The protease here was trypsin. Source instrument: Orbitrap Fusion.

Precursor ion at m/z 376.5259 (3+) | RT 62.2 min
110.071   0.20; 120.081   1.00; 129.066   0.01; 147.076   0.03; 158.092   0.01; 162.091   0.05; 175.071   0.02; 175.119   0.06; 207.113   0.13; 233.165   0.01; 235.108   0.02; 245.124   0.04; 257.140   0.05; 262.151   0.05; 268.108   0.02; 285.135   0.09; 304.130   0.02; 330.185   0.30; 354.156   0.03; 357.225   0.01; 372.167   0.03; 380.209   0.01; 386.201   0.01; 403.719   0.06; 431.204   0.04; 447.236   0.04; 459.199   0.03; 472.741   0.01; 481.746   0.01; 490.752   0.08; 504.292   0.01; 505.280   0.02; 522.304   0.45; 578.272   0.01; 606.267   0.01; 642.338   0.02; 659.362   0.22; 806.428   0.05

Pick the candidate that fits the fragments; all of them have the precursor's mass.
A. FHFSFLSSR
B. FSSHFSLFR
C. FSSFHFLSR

C fits best. Compare the matched b and y ions: 4 for A, 9 for B and 11 for C.

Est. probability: 0.99
Fragment annotation: 120.08 Imm-F, 522.30 y4+, 330.19 y5++, 659.36 y5+, 110.07 Imm-H, 207.11 a2+, 285.14 internal FH, 490.75 y8++, 175.12 y1+, 403.72 y6++, 262.15 y2+, 257.14 internal FH-CO, 806.43 y6+, 447.24 y7++, 245.12 y2-NH3+, 354.16 internal SFH-H2O, 459.20 internal SSFH, 147.08 internal SS-CO, 372.17 internal SFH, 304.13 b3-H2O+, 505.28 y4-NH3+, 175.07 internal SS, 235.11 b2+, 642.34 y5-NH3+, 481.75 y8-H2O++, 158.09 y1-NH3+, 504.29 y4-H2O+, 606.27 b5+, 578.27 a5+, 357.23 y3-H2O+